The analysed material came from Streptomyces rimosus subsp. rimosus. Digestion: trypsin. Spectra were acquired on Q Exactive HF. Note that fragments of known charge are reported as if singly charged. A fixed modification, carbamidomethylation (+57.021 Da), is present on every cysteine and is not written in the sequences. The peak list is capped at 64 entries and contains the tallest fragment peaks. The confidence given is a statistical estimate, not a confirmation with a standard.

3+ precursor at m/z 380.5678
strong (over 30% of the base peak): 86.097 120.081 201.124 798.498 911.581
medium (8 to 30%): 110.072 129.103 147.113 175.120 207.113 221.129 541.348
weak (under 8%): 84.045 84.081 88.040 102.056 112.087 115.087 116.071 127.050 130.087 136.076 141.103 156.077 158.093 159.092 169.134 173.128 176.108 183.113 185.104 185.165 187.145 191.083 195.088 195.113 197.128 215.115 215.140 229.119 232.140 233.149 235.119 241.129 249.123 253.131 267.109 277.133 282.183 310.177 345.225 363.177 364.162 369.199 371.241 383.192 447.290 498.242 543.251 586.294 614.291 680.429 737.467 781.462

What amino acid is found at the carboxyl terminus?
Arginine (R).

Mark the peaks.
mz,ion
175.120,y(1)
232.140,y(2)
345.225,y(3)
541.348,y(5)
798.498,y(7)
911.581,y(8)
229.119,b(2)
158.093,y(1)-17
215.115,y(2)-17
680.429,y(6)-17
447.290,y(8)-18(2+)
88.040,a(1)
201.124,a(2)
169.134,internal PV-28
187.145,internal LT-28
197.128,internal PV
215.140,internal LT
371.241,internal LTR
86.097,imm(L/I)
112.087,imm(R-17)

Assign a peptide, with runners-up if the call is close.
DLLTRPVLGR
Match confidence: 99%